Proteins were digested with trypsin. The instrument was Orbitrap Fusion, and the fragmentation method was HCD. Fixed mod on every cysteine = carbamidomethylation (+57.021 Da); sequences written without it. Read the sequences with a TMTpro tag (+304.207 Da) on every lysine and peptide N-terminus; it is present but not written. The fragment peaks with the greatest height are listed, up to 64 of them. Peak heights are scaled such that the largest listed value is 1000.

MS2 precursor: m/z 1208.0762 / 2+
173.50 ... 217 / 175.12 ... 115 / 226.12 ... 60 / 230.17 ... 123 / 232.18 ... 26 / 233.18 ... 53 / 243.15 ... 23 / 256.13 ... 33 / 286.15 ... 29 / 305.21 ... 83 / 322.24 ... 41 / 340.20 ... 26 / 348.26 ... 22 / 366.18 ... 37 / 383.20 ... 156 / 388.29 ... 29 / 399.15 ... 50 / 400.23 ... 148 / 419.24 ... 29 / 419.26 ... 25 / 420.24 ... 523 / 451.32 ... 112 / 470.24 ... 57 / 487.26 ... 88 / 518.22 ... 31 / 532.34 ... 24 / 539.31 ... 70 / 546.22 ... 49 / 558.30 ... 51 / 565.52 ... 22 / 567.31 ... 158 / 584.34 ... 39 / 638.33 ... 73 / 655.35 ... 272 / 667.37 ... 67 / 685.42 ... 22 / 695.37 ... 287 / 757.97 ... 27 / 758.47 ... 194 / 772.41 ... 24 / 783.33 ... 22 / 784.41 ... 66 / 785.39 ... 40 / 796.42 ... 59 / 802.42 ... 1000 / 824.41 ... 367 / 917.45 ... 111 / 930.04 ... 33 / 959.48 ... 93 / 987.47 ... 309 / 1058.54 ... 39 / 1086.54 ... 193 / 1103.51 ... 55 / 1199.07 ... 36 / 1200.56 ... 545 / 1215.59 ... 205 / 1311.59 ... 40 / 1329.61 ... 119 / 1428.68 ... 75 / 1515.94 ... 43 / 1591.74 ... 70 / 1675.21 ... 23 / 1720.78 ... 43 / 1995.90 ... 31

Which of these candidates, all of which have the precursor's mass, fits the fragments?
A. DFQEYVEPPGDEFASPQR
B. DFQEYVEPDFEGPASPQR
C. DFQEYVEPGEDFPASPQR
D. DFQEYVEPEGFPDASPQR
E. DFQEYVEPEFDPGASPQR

Option: C; peptide: DFQEYVEPGEDFPASPQR.

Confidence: 99%
Interpreted peaks:
y7	802.42
y11	1200.56
b1	420.24
b4	824.41
b5	987.47
b3	695.37
y6	655.35
b7	1215.59
b6	1086.54
b2	567.31
y3-NH3	383.20
y3	400.23
y12	1329.61
y1	175.12
y8	917.45
a5	959.48
y4	487.26
cleaved tag	305.21
y13	1428.68
y6-NH3	638.33
a2	539.31
y14	1591.74
a3	667.37
y7-H2O	784.41
internal PQ	226.12
a4	796.42
y4-NH3	470.24
y10	1103.51
y5	558.30
internal PGED	399.15
internal PGEDF	546.22
y15	1720.78
y7-NH3	785.39
y12-H2O	1311.59
a6	1058.54
prec-H2O++	1199.07
internal PAS	256.13
y17	1995.90
y2-NH3	286.15